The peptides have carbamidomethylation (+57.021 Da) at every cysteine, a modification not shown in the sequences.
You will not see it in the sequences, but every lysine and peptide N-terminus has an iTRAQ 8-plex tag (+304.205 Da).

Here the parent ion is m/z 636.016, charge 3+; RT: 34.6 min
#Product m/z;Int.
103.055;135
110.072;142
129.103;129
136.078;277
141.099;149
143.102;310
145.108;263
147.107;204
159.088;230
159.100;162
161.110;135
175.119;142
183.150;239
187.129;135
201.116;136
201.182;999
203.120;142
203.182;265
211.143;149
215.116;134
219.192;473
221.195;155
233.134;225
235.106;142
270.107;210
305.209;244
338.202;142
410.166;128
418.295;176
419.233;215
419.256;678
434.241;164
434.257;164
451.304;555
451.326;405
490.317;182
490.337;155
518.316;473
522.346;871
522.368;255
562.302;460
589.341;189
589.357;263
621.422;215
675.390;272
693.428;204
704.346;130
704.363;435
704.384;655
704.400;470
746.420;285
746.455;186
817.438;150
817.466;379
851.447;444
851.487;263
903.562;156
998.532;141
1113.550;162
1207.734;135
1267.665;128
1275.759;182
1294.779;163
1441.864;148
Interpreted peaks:
  451.33 y1
  522.35 y2
  621.42 y3
  419.26 b1
  518.32 b2
  589.36 b3
  704.38 b4
  851.45 b5
  998.53 b6
  1113.55 b7
  490.34 a2
  410.17 int. DFF
  305.21 tag ion
Likeliest peptide: NVADFFDATVAK
Conf.: high, 99%
Matched intensity: 29%
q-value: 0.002
Protein match: Glutamyl-tRNA(Gln) amidotransferase subunit B, chloroplastic/mitochondrial (GATB, A0A445DNI1)
Location: 392-403
Taxon: Arachis hypogaea
Measured neutral mass: 1905.026 Da

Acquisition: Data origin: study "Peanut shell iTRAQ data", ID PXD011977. The sample originates from Arachis hypogaea. The sample: run type: fraction series; material: shell; extract: high-pH reversed-phase peptide fraction; itraq channels: mixed treatment conditions. The digesting enzyme was trypsin. Instrument used: TripleTOF 5600.